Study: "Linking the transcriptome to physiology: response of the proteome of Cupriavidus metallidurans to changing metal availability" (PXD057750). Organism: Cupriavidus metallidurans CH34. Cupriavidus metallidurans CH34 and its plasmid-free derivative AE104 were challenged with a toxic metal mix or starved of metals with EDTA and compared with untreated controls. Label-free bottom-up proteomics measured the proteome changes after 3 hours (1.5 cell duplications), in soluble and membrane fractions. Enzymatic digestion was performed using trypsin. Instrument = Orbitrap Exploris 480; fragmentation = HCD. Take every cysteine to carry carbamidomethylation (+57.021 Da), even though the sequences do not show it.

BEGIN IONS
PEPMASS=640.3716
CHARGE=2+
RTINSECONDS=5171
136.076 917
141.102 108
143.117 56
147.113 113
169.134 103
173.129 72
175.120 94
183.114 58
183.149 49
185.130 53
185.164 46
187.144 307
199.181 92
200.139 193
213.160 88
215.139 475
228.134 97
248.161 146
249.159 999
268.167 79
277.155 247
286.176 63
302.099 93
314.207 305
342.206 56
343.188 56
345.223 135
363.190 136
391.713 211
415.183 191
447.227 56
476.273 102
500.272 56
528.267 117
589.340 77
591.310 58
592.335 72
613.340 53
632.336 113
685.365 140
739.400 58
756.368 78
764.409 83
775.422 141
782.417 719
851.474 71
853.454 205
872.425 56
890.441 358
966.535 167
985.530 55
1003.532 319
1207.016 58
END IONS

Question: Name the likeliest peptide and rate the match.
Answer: TLVLAPPGADGLR
Chance of being right: 0.99

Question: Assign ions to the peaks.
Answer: 175.12 = y_1, 345.22 = y_3, 685.37 = y_7, 343.19 = y_7^2, 782.42 = y_8, 391.71 = y_8^2, 853.45 = y_9, 966.54 = y_10, 215.14 = b_2, 314.21 = b_3, 764.41 = y_8-H2O, 187.14 = a_2

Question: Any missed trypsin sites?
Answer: None were missed.

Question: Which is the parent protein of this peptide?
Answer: Anthranilate/para-aminobenzoate synthase component I (pabB, Q1LJ83), residues 379 to 391.

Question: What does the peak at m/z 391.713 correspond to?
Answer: The ion y_8^2 gives the peak at m/z 391.713; it corresponds to the last 8 residues (PPGADGLR), charge 2+.